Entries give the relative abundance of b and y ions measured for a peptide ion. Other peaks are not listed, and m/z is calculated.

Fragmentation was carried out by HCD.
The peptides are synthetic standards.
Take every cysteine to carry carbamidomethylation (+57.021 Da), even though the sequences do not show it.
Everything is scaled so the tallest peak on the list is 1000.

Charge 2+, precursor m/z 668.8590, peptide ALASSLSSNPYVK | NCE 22
147.113 190 y1
185.128 480 b2
246.181 60 y2
256.166 310 b3
343.198 170 b4
409.245 20 y3
430.230 130 b5
497.764 40 y9 2+
506.297 290 y4
541.280 60 y10 2+
543.314 180 b6
576.798 280 y11 2+
620.340 140 y5
630.346 90 b7
633.340 80 y12 2+
707.372 360 y6
717.378 30 b8
794.404 1000 y7
831.421 80 b9
907.488 440 y8
994.520 410 y9
1081.552 530 y10
1091.537 30 b11
1152.589 510 y11
1190.605 110 b12

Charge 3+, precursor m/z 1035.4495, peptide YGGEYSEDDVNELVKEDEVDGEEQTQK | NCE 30
147.113 120 y1
221.092 580 b2
275.171 140 y2
278.114 730 b3
376.219 320 y3
407.156 1000 b4
504.278 210 y4
570.219 230 b5
633.320 280 y5
657.251 80 b6
762.363 60 y6
767.847 450 y13 2+
786.294 60 b7
817.381 140 y14 2+
819.384 810 y7
873.923 100 y15 2+
901.321 50 b8
914.400 40 b16 2+
934.411 580 y8
938.445 70 y16 2+
971.913 20 b17 2+
995.466 270 y17 2+
1016.348 50 b9
1033.480 260 y9
1045.000 190 y18 2+
1102.514 160 y19 2+
1115.416 60 b10
1160.027 360 y20 2+
1162.522 210 y10
1224.548 320 y21 2+
1229.459 20 b11
1268.064 790 y22 2+
1277.549 250 y11
1349.596 450 y23 2+
1358.502 60 b12
1406.592 280 y12
1414.117 40 y24 2+
1442.628 60 y25 2+
1471.139 70 y26 2+
1534.687 220 y13
1633.755 70 y14

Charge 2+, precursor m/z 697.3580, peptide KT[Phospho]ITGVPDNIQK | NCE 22
147.113 80 y1
275.171 80 y2
310.116 130 b2
423.200 30 b3
502.298 160 y4
524.248 70 b4
680.338 630 b6
714.378 1000 y6
813.446 60 y7
870.468 170 y8
892.418 130 b8
971.516 270 y9
1006.461 30 b9
1084.600 200 y10
1119.545 90 b10
1247.603 110 b11
1265.614 70 y11

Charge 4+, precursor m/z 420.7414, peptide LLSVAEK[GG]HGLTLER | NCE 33
175.119 200 y1
227.175 160 b2
304.162 130 y2
314.207 20 b3
413.233 210 y7 2+
417.246 160 y3
423.230 10 y10 3+
518.293 300 y4
525.291 20 b9 2+
534.301 360 y8 2+
598.823 150 y9 2+
631.377 120 y5
634.341 1000 y10 2+
683.875 150 y11 2+
688.399 720 y6
727.392 200 y12 2+
825.458 640 y7
1067.596 50 y8
1196.638 20 y9
1267.675 10 y10

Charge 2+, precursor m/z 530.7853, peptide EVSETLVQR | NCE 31
175.119 120 y1
229.118 120 b2
303.178 190 y2
402.246 340 y3
515.330 270 y4
616.378 530 y5
745.420 170 y6
832.452 1000 y7
931.521 20 y8

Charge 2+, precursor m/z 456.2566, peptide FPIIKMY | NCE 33
182.081 350 y1
245.128 150 b2
313.122 150 y2
358.213 60 b3
382.722 1000 y6 2+
441.217 460 y3
471.297 30 b4
554.301 470 y4
667.385 280 y5
730.432 40 b6
764.438 150 y6

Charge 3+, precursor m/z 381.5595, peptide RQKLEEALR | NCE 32
175.119 580 y1
263.677 270 b4 2+
285.167 470 b2
288.203 210 y2
359.240 710 y3
413.262 840 b3
488.283 1000 y4
526.346 90 b4
617.325 990 y5
655.389 60 b5
730.409 180 y6

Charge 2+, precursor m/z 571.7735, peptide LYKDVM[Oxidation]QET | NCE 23
120.066 250 y1
277.155 450 b2
377.167 280 y3
447.723 340 b7 2+
512.244 1000 b8 2+
524.202 220 y4
619.345 210 b5
766.380 600 b6
866.392 890 y7
894.439 620 b7
1023.482 260 b8

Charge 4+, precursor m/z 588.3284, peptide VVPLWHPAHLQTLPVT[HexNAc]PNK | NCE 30
199.144 1000 b2
358.208 880 y3
858.457 180 y6